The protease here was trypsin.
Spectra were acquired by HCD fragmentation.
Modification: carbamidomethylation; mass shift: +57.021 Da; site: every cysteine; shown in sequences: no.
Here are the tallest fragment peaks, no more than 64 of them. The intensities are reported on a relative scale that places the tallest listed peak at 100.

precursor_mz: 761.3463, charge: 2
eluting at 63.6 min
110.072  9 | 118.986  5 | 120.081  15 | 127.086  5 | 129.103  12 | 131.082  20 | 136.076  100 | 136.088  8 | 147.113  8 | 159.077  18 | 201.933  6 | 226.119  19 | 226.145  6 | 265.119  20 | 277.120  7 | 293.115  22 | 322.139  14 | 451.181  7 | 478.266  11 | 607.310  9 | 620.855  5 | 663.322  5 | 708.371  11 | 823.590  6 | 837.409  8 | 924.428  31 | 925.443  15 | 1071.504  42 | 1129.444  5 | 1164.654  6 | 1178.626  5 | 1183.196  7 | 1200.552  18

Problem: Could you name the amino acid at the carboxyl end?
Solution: Lysine, written K.

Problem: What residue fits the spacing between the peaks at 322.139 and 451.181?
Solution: The match is glutamate (E): gap 129.042, residue mass 129.043.

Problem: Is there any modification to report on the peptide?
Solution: No, none.

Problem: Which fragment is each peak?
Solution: 147.11 [y1] | 478.27 [y4] | 607.31 [y5] | 708.37 [y6] | 837.41 [y7] | 924.43 [y8] | 1071.50 [y9] | 1200.55 [y10] | 159.08 [b2] | 322.14 [b3] | 451.18 [b4] | 129.10 [y1-H2O] | 131.08 [a2] | 265.12 [int. YE-CO] | 277.12 [int. EF] | 293.12 [int. YE] | 120.08 [imm. F] | 136.08 [imm. Y]

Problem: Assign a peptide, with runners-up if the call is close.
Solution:
1. SAYEFSETESMLK | 99%

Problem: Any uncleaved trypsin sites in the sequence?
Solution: No missed sites.

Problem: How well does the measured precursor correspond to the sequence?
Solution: Calculation gives m/z 761.3425, hence an error of +5.0 ppm.

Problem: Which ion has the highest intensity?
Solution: The ion imm. Y gives the peak at m/z 136.076; it corresponds to the immonium ion of tyrosine.

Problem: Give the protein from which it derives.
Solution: Leukotriene A-4 hydrolase (LTA4H, P09960), residues 231 to 243.